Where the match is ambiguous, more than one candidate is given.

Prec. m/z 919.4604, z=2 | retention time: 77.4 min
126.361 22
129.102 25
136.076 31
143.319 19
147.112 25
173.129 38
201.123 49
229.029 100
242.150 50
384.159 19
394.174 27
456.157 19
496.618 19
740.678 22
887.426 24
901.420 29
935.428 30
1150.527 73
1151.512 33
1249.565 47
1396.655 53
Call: TVLQFVSQADNIQSC(cam)K
How sure: 90%
Formula: C78H128N22O27S
Theoretical neutral mass: 1836.9040 Da
Error: +1.2 ppm
Bonds covered: 7 of 15
Protein match: UPF0606 protein KIAA1549L (KIAA1549L, Q6ZVL6)
Marked peaks:
  129.10 y(1)-H2O
  147.11 y(1)
  173.13 a(2)
  201.12 b(2)
  242.15 internal LQ
  394.17 y(3)
  935.43 y(8)
  1150.53 y(10)
  1249.57 y(11)
  1396.66 y(12)

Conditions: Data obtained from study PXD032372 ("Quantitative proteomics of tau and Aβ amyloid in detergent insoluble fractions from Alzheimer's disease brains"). The sample originates from Homo sapiens. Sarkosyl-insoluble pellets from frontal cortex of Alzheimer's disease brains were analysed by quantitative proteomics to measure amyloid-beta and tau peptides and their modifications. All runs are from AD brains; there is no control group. The protease used was trypsin. Instrument used: Orbitrap Eclipse. Fragmentation used: HCD.